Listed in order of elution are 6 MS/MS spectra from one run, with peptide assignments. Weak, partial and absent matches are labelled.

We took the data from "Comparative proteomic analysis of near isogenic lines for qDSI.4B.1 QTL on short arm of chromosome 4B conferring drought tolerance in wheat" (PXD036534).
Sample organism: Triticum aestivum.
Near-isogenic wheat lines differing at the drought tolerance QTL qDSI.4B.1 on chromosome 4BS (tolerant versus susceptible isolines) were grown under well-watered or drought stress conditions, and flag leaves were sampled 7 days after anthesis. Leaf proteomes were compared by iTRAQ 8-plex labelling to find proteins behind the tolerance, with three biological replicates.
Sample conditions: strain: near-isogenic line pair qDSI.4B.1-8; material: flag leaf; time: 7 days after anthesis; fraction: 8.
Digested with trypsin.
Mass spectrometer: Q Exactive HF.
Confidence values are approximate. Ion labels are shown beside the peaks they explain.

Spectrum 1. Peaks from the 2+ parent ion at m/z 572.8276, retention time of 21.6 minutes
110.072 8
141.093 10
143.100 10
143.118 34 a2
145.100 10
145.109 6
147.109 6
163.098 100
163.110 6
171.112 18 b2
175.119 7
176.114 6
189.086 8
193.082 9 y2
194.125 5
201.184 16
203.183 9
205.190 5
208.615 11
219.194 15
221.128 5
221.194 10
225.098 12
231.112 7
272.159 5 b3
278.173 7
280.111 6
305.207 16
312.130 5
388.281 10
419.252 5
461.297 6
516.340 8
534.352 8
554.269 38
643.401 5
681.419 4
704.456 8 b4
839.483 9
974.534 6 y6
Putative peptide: AVTK(itraq8)FTSS (tentative, 50%)
Observed mass: 1143.641 Da

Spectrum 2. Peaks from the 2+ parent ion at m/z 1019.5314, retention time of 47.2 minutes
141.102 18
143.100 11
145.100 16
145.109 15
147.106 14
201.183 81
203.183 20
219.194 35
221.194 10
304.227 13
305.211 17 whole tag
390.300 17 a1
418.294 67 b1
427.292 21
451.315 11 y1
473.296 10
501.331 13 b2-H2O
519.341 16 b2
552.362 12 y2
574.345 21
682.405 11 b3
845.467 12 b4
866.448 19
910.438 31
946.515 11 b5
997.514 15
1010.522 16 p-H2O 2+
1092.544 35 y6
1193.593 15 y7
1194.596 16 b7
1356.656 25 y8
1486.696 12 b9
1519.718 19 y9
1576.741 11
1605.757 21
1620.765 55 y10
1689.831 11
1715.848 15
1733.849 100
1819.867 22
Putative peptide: (itraq8)-LTYYTPEYETK(itraq8), carrying a sodium ion in place of a proton (+21.982 Da) at an undetermined site (good, 90%)
Observed mass: 2037.048 Da

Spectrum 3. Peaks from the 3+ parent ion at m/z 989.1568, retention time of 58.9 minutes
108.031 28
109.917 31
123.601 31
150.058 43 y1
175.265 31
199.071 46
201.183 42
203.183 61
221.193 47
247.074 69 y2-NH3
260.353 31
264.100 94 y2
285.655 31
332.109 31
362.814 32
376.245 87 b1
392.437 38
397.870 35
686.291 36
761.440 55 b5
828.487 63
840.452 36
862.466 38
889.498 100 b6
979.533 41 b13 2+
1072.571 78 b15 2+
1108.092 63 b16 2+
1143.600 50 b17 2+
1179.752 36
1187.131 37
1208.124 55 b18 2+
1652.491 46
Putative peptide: (itraq8)-ANSLAQLGK(itraq8)YTSDGEAAEASENM (good, 90%)
Observed mass: 2964.449 Da | Residues the ladder does not order: N2-A5, L7-D13, G14-E15, A19-E21

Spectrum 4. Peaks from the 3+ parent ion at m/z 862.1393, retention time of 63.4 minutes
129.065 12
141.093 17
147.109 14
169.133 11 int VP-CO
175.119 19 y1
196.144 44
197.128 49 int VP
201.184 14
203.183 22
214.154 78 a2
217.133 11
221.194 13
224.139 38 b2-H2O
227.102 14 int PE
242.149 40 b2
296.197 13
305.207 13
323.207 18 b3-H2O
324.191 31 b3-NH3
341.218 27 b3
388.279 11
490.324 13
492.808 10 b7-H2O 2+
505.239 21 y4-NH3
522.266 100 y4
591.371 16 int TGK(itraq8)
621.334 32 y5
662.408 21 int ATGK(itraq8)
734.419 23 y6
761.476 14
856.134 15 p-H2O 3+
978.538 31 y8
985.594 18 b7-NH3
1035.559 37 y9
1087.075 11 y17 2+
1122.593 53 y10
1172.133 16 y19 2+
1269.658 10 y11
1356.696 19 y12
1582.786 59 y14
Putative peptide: QLVATGK(itraq8)PESFSGPFLVPSYR (firm, 99%)
Observed mass: 2583.396 Da | Residues the ladder does not order: Q1-L2, T5-K7, P8-E9, P14-F15, P18-Y20

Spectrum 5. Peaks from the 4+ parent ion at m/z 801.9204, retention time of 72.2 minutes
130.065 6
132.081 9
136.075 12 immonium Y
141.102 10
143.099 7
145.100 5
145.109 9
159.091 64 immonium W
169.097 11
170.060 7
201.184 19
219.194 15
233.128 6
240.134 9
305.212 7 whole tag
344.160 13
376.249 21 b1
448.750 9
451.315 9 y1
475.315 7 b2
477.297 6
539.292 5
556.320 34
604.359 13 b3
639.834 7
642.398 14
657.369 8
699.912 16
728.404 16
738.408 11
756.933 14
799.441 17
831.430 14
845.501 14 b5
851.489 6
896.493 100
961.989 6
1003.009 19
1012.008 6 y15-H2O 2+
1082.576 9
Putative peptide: (itraq8)-AVELQPGYVTAWNNLGDAYEQQK(itraq8) picked at isotope +2 (tentative, 55%)
Observed mass: 3203.652 Da (M+2 peak)

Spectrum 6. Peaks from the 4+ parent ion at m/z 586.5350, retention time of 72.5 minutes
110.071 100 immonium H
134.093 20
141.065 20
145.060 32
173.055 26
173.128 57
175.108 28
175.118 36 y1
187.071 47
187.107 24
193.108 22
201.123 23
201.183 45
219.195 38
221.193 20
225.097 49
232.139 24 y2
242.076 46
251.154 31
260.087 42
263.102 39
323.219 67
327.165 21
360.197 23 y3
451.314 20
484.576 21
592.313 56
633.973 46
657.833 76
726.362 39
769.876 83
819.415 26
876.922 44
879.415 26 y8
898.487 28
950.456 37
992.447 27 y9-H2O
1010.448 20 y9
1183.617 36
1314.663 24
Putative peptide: (itraq8)-AN(deam)GSLFDVSHMC(mmts)GLSLQGR (tentative, 40%)
Observed mass: 2342.111 Da